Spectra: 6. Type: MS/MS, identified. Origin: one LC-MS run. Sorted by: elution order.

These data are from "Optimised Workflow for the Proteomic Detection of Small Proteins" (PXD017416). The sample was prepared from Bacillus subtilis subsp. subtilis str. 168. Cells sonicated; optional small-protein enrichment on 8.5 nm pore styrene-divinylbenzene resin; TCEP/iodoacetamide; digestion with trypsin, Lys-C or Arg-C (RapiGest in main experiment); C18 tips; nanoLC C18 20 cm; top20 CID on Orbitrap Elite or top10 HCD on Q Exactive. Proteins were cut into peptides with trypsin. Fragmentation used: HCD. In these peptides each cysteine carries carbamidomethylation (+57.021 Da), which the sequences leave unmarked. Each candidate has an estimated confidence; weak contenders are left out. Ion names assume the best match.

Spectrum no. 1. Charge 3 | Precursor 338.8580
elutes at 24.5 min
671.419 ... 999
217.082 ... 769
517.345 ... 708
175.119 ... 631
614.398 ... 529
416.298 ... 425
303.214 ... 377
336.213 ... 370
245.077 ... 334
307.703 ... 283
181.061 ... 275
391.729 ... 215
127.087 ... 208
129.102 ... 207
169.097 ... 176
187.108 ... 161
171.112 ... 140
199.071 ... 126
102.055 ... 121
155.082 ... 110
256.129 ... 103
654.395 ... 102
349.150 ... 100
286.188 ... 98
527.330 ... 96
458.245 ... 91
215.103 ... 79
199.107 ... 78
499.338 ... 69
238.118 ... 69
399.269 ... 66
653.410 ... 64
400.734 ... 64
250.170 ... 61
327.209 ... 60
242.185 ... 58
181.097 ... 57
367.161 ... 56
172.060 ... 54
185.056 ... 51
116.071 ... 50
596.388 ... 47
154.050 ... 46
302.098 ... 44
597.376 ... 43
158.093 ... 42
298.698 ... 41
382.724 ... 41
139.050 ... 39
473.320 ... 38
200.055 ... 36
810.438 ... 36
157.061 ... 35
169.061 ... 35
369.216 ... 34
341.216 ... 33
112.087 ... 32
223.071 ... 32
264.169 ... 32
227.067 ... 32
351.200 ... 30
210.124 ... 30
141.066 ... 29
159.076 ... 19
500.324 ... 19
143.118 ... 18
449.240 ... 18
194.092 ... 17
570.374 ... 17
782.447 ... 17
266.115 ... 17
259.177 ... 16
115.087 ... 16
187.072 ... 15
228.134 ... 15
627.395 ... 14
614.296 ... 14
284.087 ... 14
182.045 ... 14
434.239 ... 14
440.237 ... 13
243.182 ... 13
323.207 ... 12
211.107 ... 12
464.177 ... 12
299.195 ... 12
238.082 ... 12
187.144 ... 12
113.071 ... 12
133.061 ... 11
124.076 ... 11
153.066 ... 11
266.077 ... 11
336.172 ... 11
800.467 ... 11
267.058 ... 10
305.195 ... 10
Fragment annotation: 175.119 (y1 +R), 303.214 (y2 +K), 416.298 (y3 +L), 517.345 (y4 +T), 259.177 (y4²⁺), 614.398 (y5 +P), 307.703 (y5²⁺), 671.419 (y6 +G), 336.213 (y6²⁺), 800.467 (y7 +E), 400.734 (y7²⁺), 458.245 (y8²⁺ +D), 215.103 (b2 +VD), 158.093 (y1-NH3), 286.188 (y2-NH3), 399.269 (y3-NH3), 499.338 (y4-H2O), 250.170 (y4-H2O²⁺), 596.388 (y5-H2O), 597.376 (y5-NH3), 298.698 (y5-H2O²⁺), 653.410 (y6-H2O), 654.395 (y6-NH3), 327.209 (y6-H2O²⁺), 782.447 (y7-H2O), 391.729 (y7-H2O²⁺), 449.240 (y8-H2O²⁺), 187.108 (a2), 127.087 (int GP-CO), 155.082 (int GP), 159.076 (int EG-CO), 169.061 (int EG-H2O), 171.112 (int PT-CO), 181.097 (int PT-H2O), 187.072 (int EG), 199.107 (int PT), 217.082 (int DE-CO), 227.067 (int DE-H2O), 238.118 (int GPT-H2O), 242.185 (int LK), 245.077 (int DE), 256.129 (int GPT), 284.087 (int DEG-H2O), 302.098 (int DEG), 369.216 (int GPTL), 102.055 (Imm-E), 112.087 (Imm-R-NH3)
Proposed peptide: VDEGPTLKR
Conf.: almost certain, 99%
Monoisotopic mass: 1013.5506 Da | Share of listed intensity explained: 80% | Bonds covered: 8 of 8 | Residues the ladder does not order: none

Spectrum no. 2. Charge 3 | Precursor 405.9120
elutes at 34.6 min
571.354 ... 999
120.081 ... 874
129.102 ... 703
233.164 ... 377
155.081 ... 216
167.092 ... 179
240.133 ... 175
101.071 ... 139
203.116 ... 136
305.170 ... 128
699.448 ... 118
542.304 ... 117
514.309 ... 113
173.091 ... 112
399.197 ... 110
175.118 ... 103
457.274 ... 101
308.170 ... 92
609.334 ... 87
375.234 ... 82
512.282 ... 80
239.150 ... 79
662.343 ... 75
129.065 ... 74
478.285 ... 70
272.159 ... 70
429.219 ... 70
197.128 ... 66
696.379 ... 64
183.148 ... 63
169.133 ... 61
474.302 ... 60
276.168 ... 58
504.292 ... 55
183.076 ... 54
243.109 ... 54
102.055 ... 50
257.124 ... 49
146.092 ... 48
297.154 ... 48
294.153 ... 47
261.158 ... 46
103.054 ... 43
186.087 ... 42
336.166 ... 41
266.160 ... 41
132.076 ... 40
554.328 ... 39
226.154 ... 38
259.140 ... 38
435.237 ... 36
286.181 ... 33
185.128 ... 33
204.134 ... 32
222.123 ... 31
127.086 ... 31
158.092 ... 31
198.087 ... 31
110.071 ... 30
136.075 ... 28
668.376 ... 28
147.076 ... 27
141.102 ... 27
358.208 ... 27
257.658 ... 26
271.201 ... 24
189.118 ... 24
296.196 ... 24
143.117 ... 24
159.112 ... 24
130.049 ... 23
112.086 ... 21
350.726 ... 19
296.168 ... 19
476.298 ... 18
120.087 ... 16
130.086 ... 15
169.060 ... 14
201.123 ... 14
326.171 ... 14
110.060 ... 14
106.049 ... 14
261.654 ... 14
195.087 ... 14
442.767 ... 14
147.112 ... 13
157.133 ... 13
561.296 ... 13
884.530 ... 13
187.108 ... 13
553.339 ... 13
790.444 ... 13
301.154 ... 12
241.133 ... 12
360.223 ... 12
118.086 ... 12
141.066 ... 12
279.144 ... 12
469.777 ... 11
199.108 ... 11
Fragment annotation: 175.118 (y1 +R), 276.168 (y2 +T), 375.234 (y3 +V), 474.302 (y4 +V), 571.354 (y5 +P), 286.181 (y5²⁺), 699.448 (y6 +K), 884.530 (y8 +GQ), 442.767 (y8²⁺), 478.285 (y9²⁺ +A), 261.158 (b2 +FI), 158.092 (y1-NH3), 259.140 (y2-NH3), 358.208 (y3-NH3), 457.274 (y4-NH3), 553.339 (y5-H2O), 554.328 (y5-NH3), 469.777 (y9-NH3²⁺), 233.164 (a2), 129.065 (int AG), 157.133 (int IA-CO), 169.133 (int PV-CO), 185.128 (int IA), 186.087 (int GQ), 197.128 (int PV), 201.123 (int VT), 226.154 (int KP), 257.124 (int AGQ), 296.196 (int PVV), 101.071 (Imm-Q), 112.086 (Imm-R-NH3), 120.081 (Imm-F)
Proposed peptide: FIAGQKPVVTR
Conf.: almost certain, 99%
Monoisotopic mass: 1214.7135 Da | Share of listed intensity explained: 48% | Bonds covered: 8 of 10 | Residues the ladder does not order: F1-I2, G4-Q5

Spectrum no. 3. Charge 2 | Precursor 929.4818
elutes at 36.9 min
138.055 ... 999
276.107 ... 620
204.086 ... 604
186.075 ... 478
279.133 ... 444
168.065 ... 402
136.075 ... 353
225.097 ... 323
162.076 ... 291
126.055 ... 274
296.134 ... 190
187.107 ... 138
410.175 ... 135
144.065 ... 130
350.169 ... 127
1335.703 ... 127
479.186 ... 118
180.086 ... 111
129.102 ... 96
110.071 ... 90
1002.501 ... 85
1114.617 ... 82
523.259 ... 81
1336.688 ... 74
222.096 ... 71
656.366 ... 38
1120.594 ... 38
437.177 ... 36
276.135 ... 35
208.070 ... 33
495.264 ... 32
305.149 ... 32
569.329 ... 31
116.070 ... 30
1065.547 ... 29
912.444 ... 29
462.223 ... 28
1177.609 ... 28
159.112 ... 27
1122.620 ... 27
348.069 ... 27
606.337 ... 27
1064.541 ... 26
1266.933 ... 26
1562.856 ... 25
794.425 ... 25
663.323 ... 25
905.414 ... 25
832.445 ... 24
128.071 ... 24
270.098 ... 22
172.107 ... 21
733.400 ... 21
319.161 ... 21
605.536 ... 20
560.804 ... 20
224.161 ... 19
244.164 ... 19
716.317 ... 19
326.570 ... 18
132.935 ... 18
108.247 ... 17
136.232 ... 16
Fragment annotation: 656.366 (y6), 1064.541 (y10), 1177.609 (y11 +I), 1335.703 (y13 +GT), 1562.856 (y15 +NI), 225.097 (b2 +SH), 296.134 (b3 +A), 410.175 (b4 +N), 523.259 (b5 +I), 794.425 (b8 +GTI), 495.264 (y9-H2O²⁺), 663.323 (b7-H2O), 110.071 (Imm-H), 1065.547 (y10 M+1)
Proposed peptide: SHANIGTIGHVDHGKTTL
Conf.: highly likely, 90%
Monoisotopic mass: 1856.9493 Da | Share of listed intensity explained: 16% | Bonds covered: 7 of 17 | Residues the ladder does not order: S1-H2, G6-T7, G9-D12, H13-L18

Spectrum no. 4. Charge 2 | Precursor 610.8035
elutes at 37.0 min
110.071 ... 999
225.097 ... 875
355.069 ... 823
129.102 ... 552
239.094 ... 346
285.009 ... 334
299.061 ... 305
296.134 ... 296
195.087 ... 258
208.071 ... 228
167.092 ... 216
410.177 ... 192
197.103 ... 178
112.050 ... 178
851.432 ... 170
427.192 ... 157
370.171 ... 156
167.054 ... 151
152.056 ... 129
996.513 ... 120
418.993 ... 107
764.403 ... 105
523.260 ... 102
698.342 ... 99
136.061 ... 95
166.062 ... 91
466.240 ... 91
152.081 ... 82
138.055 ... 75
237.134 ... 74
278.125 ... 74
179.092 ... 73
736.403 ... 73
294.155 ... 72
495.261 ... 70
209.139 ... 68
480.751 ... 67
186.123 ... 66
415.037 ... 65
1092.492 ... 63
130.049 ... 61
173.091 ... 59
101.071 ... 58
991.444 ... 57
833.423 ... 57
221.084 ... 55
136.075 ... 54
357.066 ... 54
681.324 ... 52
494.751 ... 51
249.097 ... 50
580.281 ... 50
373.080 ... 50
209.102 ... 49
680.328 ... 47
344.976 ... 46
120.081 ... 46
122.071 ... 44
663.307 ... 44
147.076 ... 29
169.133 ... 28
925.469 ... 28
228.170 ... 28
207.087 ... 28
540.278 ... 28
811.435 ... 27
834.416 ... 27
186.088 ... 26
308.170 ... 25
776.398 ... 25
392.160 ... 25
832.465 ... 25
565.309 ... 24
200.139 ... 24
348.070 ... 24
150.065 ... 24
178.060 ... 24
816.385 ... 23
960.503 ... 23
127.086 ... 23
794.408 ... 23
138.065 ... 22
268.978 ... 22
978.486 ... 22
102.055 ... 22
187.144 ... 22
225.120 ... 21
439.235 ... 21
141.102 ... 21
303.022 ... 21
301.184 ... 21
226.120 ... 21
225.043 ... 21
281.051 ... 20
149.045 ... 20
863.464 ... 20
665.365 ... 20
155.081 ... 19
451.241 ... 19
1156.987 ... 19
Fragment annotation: 370.171 (y3 +HVD), 427.192 (y4 +G), 540.278 (y5 +I), 698.342 (y7 +GT), 811.435 (y8 +I), 925.469 (y9 +N), 996.513 (y10 +A), 225.097 (b2 +SH), 296.134 (b3 +A), 410.177 (b4 +N), 523.260 (b5 +I), 580.281 (b6 +G), 681.324 (b7 +T), 794.408 (b8 +I), 851.432 (b9 +G), 494.751 (b10²⁺ +H), 680.328 (y7-H2O), 978.486 (y10-H2O), 207.087 (b2-H2O), 278.125 (b3-H2O), 776.398 (b8-H2O), 833.423 (b9-H2O), 834.416 (b9-NH3), 197.103 (a2), 294.155 (int GHV), 308.170 (int IGH), 110.071 (Imm-H)
Proposed peptide: SHANIGTIGHVD
Conf.: almost certain, 99%
Monoisotopic mass: 1219.5945 Da | Share of listed intensity explained: 39% | Bonds covered: 9 of 11 | Residues the ladder does not order: S1-H2, V11-D12

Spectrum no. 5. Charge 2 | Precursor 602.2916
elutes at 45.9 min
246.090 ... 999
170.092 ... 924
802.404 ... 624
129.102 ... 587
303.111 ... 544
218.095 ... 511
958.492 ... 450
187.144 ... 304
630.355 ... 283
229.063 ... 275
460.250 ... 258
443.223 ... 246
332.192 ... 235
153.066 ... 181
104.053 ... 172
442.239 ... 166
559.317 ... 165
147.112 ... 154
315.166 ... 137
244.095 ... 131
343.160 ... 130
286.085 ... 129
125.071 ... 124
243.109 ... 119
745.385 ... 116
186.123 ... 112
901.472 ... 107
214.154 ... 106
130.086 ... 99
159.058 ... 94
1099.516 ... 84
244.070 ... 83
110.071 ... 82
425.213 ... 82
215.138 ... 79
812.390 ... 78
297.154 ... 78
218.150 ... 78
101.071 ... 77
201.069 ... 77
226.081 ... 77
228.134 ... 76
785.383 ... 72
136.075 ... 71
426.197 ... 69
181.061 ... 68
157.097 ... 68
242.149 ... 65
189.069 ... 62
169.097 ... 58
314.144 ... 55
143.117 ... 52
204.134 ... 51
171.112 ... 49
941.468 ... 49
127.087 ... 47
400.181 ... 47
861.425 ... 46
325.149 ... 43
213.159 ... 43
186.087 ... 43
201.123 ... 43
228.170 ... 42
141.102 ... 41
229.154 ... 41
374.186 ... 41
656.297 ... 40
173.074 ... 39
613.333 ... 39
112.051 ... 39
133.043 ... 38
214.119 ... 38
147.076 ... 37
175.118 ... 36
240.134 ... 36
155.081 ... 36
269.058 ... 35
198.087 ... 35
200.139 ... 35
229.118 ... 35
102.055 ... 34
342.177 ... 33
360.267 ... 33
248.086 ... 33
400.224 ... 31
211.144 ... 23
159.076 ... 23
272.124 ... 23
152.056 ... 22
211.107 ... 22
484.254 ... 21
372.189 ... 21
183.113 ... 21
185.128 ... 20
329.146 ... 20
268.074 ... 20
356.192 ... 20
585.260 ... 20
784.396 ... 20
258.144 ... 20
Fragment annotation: 147.112 (y1 +K), 218.150 (y2 +A), 332.192 (y3 +N), 460.250 (y4 +Q), 559.317 (y5 +V), 630.355 (y6 +A), 745.385 (y7 +D), 802.404 (y8 +G), 901.472 (y9 +V), 958.492 (y10 +G), 246.090 (b2 +NM), 303.111 (b3 +G), 129.102 (y1-H2O), 130.086 (y1-NH3), 200.139 (y2-H2O), 201.123 (y2-NH3), 315.166 (y3-NH3), 443.223 (y4-NH3), 613.333 (y6-NH3), 784.396 (y8-H2O), 785.383 (y8-NH3), 442.239 (y9-H2O²⁺), 941.468 (y10-NH3), 229.063 (b2-NH3), 286.085 (b3-NH3), 218.095 (a2), 143.117 (int AV-CO), 157.097 (int GV), 171.112 (int AV), 186.087 (int NA), 189.069 (int MG), 214.119 (int GVG), 228.134 (int VQ), 243.109 (int QN), 272.124 (int VGD), 314.144 (int QNA), 329.146 (int GVGD), 342.177 (int VQN), 343.160 (int VGDA), 101.071 (Imm-Q), 104.053 (Imm-M)
Proposed peptide: NMGVGDAVQNAK
Conf.: almost certain, 99%
Monoisotopic mass: 1202.5714 Da | Share of listed intensity explained: 64% | Bonds covered: 10 of 11 | Residues the ladder does not order: N1-M2

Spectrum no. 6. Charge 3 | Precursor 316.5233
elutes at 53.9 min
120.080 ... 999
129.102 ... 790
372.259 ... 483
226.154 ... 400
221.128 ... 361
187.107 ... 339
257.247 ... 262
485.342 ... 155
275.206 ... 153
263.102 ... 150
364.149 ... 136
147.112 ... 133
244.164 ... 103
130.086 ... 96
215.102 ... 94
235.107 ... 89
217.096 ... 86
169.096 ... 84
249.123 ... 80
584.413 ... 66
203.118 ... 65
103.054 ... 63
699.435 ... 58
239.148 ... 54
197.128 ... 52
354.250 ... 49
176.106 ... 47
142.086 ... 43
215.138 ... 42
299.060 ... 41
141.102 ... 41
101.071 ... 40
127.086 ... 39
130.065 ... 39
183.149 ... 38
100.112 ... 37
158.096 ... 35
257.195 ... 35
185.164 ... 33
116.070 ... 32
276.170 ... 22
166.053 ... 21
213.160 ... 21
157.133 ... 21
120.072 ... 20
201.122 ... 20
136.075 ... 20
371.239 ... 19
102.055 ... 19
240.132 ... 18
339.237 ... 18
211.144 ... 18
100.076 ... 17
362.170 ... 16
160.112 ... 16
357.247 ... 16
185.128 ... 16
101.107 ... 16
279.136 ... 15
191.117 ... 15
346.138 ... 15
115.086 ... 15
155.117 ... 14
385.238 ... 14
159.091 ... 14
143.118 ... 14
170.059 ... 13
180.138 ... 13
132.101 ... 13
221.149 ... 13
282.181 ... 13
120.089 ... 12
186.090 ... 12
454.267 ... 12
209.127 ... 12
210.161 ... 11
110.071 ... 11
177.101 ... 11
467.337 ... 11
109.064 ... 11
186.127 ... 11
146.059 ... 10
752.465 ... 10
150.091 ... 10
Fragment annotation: 147.112 (y1 +K), 275.206 (y2 +K), 372.259 (y3 +P), 485.342 (y4 +L), 584.413 (y5 +V), 699.435 (y6 +D), 249.123 (b2 +TF), 364.149 (b3 +D), 129.102 (y1-H2O), 130.086 (y1-NH3), 257.195 (y2-H2O), 354.250 (y3-H2O), 346.138 (b3-H2O), 221.128 (a2), 183.149 (int LP-CO), 185.164 (int VL-CO), 187.107 (int DV-CO), 211.144 (int LP), 213.160 (int VL), 215.102 (int DV), 226.154 (int PK), 235.107 (int FD-CO), 263.102 (int FD), 339.237 (int LPK), 362.170 (int FDV), 101.107 (Imm-K), 120.080 (Imm-F)
Proposed peptide: TFDVLPKK
Conf.: almost certain, 99%
Monoisotopic mass: 946.5488 Da | Share of listed intensity explained: 73% | Bonds covered: 6 of 7 | Residues the ladder does not order: T1-F2